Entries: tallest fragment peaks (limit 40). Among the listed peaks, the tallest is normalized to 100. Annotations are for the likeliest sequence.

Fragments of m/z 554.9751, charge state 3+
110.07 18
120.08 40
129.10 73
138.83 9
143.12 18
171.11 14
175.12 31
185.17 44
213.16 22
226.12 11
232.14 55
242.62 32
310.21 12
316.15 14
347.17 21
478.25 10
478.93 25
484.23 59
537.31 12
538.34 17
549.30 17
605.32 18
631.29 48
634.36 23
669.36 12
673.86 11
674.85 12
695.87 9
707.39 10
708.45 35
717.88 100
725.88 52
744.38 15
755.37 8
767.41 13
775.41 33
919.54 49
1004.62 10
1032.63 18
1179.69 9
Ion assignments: y1 +R (175.12) | y2 +G (232.14) | y3 +D (347.17) | y4 +H (484.23) | y4++ (242.62) | y5 +F (631.29) | y5++ (316.15) | y6 +L (744.38) | y8++ +PN (478.25) | y12++ (725.88) | y13++ +V (775.41) | b2 +IV (213.16) | b6 (708.45) | b8 +PN (919.54) | b9 +L (1032.63) | b10 +F (1179.69) | b12-H2O++ (707.39) | a2 (185.17) | a9 (1004.62) | parent-NH3+++ (549.30) | imm(H) (110.07) | imm(F) (120.08)
Top candidate: IVIRPEPNLFHDGR 99%
Mods: none | Elemental formula: C75H119N23O20 | Monoisotopic mass: 1661.9002 Da | Mass error: +2.0 ppm | Matched intensity: 62% | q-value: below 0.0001 | Source protein: Laminin subunit alpha-2 (LAMA2, P24043) | Organism: Homo sapiens | Observed mass: 1661.903 Da

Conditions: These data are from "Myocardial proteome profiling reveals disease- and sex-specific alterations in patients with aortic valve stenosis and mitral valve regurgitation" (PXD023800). The sample was taken from Homo sapiens. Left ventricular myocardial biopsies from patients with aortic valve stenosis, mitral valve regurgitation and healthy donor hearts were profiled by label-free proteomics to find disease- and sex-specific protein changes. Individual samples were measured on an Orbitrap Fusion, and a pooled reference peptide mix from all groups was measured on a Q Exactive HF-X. The sample: run type: pooled QC; method: Q Exactive HF-X, label-free data-dependent acquisition, unfractionated. Protease: trypsin. The experiment used HCD for fragmentation.